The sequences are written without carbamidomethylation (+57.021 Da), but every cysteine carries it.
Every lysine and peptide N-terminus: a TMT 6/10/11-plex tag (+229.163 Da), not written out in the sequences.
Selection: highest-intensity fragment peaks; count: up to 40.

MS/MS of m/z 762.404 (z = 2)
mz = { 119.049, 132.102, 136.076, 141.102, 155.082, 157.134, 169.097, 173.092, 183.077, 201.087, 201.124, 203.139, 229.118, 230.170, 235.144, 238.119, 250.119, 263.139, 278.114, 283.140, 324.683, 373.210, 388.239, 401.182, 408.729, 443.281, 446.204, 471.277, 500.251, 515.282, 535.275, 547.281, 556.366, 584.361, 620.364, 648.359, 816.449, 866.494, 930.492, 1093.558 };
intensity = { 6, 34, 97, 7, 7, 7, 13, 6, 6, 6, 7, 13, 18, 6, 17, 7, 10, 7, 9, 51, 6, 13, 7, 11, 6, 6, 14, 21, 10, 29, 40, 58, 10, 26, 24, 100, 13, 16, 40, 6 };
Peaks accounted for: 132.10 = y1, 136.08 = imm Y, 141.10 = int. PA-CO, 169.10 = int. PA, 173.09 = int. EA-CO, 183.08 = int. EA-H2O, 201.09 = int. EA, 201.12 = int. VE-CO, 203.14 = y2, 229.12 = int. VE, 230.17 = tag ion, 235.14 = int. YV-CO, 250.12 = int. NY-CO, 263.14 = int. YV, 278.11 = int. NY, 283.14 = int. PAN, 388.24 = b2, 446.20 = int. PANY, 471.28 = b3-CH4SO, 535.28 = b3, 584.36 = b4-CH4SO, 620.36 = a4, 648.36 = b4, 816.45 = b6, 866.49 = b7-CH4SO, 930.49 = b7, 1093.56 = b8
Best match: TGM[Oxidation]LPANYVEAI
Estimated confidence: high
Modified residues: oxidation on M3
Calculated mass: 1522.7904 Da
Share of listed intensity explained: 78%
Backbone bonds with an ion: 8 of 11

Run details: Biological source: Mus musculus. Muscle cryosections lysed in SDS, filter-aided digestion with trypsin, TMT10plex labelling, IPG-IEF pH 3.7-4.9 peptide fractionation; nanoLC C18 with DMSO/formic acid gradient, Q Exactive data-dependent top-5 HCD. The sample: strain: C57BL/6 background; material: tibialis anterior muscle; health: mixed: healthy and Duchenne muscular dystrophy models; time: 16 weeks of age; multiplexed genotypes: wild type, mdx, mdx52 (3 mice each); fraction: IEF fraction 24. The digest was prepared with trypsin. Fragmentation by HCD; spectra measured on Q Exactive.